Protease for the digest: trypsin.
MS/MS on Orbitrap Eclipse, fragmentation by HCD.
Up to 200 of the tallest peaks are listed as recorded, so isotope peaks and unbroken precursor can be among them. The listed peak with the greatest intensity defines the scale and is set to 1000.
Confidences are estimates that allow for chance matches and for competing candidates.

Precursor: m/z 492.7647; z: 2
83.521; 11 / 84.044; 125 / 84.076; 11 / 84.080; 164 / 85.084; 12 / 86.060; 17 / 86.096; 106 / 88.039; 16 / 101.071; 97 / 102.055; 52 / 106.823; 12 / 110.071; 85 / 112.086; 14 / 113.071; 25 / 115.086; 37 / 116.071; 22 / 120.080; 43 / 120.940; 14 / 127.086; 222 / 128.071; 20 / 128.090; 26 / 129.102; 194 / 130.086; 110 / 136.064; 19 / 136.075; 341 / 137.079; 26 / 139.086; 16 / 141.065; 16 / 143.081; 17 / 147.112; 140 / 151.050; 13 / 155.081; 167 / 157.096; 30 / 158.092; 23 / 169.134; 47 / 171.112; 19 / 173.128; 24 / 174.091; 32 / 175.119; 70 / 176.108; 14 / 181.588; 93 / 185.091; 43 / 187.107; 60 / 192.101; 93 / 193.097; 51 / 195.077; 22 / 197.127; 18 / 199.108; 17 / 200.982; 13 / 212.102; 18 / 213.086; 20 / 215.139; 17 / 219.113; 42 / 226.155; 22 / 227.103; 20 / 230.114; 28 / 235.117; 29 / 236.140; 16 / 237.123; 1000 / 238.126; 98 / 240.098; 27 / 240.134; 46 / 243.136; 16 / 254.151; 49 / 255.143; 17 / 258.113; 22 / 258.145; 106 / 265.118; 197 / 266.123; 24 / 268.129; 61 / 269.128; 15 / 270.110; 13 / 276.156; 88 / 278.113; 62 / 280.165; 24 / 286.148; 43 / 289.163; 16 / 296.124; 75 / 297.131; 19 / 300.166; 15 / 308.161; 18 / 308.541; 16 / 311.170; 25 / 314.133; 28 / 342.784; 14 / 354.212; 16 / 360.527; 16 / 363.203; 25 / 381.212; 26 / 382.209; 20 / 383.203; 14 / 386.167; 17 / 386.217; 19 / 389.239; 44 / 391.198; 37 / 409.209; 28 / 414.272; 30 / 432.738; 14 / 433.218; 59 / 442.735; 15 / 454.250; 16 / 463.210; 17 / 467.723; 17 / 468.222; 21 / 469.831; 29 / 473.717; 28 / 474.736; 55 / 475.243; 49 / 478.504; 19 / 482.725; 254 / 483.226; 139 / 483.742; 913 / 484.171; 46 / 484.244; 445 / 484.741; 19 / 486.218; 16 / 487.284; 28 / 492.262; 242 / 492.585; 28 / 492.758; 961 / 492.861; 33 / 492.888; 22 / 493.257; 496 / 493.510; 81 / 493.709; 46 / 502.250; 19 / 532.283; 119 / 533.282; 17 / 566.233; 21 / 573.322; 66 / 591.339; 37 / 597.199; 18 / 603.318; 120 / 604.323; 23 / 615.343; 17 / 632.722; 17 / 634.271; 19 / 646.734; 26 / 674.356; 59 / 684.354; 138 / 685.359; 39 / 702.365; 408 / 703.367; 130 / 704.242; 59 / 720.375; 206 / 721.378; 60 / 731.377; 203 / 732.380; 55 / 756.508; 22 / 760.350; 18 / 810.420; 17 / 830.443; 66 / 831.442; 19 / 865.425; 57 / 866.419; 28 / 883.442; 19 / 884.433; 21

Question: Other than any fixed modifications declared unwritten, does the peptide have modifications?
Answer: No, none to report.

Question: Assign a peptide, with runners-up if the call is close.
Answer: GPVGAAGATGAR (0.99)

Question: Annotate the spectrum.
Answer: imm R-NH3 112.09, a2 127.09, a2 iso1 128.09, b2 155.08, y1-NH3 158.09, y1 175.12, a3 226.16, b3-H2O 236.14, b3 254.15, y3-NH3 286.15, b4 311.17, a5 354.21, b5 382.21, y4-H2O 386.22, y6 532.28, y6 iso1 533.28, y7 603.32, y7 iso1 604.32, y8 674.36, y9 731.38, y9 iso1 732.38, y10 830.44, y10 iso1 831.44

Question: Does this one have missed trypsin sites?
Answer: There are none.

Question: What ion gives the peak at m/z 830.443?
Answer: At m/z 830.443: y10, corresponding to the last 10 residues (VGAAGATGAR), charge 1+.